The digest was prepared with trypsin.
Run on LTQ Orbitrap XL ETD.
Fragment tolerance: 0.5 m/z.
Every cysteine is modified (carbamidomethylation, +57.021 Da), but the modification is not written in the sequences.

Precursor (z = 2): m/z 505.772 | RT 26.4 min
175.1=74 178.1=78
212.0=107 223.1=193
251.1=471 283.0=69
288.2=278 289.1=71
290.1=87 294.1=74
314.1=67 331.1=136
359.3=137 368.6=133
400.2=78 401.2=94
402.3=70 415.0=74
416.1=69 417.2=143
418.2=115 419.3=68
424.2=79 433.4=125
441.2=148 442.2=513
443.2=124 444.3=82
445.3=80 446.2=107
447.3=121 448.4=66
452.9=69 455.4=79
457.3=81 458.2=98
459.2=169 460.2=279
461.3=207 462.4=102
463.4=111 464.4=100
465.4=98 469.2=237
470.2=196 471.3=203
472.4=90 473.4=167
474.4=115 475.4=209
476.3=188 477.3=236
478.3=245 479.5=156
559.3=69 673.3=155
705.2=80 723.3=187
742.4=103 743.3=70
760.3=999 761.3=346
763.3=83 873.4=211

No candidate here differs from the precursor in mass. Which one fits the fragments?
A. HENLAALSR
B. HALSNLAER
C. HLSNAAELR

Which one? C, HLSNAAELR. The b and y ions that match come to 5 for A, 3 for B and 10 for C.

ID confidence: 0.99
Annotated peaks:
175.1 y1
223.1 a2
251.1 b2
288.2 y2
400.2 y3-NH3
417.2 y3
424.2 a4
559.3 y5
673.3 y6
705.2 b7-H2O
723.3 b7
760.3 y7
761.3 y7 iso1
873.4 y8